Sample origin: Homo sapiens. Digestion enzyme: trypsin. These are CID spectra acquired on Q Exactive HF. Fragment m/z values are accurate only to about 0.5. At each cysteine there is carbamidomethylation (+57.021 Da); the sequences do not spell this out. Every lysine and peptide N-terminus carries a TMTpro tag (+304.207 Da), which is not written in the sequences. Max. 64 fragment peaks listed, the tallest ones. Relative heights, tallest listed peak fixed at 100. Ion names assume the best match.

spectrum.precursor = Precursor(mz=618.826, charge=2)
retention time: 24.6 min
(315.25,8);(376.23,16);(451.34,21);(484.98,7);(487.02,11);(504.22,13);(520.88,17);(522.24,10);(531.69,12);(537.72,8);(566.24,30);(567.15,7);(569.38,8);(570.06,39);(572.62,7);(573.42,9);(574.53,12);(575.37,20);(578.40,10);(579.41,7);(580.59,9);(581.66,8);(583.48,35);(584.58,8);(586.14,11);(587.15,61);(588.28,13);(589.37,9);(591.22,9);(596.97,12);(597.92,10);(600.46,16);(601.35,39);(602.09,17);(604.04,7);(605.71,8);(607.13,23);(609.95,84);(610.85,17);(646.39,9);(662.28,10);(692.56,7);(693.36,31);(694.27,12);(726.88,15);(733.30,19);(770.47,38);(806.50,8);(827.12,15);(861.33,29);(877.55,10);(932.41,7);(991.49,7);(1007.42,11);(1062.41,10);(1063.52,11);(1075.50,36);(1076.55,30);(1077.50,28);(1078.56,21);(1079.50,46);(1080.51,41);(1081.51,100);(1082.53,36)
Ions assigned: y5 591.22 | y6 +A 662.28 | y7 +A 733.30 | y8 +Q 861.33 | b1 +A 376.23 | b2 +Q 504.22 | b3 +A 575.37 | b4 +A 646.39 | b5 +C 806.50 | b6 +A 877.55 | b7 +N 991.49 | b8 +A 1062.41 | parent-18^2 609.95
Proposed peptides:
1) AQAACANAR (99%)
Modified residues: only the fixed ones
Molecular formula: C43[13C]7H86N16[15N]2O16S
Source protein: Mucin-5B (MUC5B, Q9HC84)
Protein's organism: Homo sapiens
Neutral mass: 1235.637 Da
Order not shown by the fragments: none